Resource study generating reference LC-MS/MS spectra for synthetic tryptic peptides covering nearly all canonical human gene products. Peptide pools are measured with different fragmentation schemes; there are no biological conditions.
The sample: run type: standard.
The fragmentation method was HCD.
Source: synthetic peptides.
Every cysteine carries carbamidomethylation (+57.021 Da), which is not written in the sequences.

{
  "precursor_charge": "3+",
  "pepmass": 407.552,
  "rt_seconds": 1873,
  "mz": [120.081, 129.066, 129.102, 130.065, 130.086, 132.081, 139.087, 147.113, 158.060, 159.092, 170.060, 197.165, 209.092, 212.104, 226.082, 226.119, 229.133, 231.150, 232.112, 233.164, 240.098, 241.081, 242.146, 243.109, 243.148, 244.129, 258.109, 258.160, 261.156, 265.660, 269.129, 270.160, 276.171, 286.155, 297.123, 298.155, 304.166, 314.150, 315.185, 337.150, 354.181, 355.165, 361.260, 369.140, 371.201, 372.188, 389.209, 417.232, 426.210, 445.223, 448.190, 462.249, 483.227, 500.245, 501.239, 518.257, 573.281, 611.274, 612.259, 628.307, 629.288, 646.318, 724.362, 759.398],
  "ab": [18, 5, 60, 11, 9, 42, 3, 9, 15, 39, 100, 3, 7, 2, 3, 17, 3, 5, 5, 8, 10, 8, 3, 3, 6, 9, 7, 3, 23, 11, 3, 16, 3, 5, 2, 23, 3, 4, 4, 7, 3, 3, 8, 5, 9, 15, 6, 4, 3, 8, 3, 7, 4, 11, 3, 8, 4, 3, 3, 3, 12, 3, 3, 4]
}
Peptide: WKFLQEQNK
Certainty: 99%
Mods: none | Formula: C57H85N15O15 | Monoisotopic mass: 1219.6350 Da | Measured neutral mass: 1219.634 Da
Fragment ions:
imm(F)	120.081
y1-18	129.102
y1-17	130.086
y1	147.113
imm(W)	159.092
y2-18	243.148
y2-17	244.129
y2	261.156
b2-17	298.155
b2	315.185
y6-18(2+)	371.201
y3-17	372.188
y3	389.209
b3-17	445.223
b3	462.249
y4-18	500.245
y4-17	501.239
y4	518.257
y5-18	628.307
y5-17	629.288
y5	646.318
y6	759.398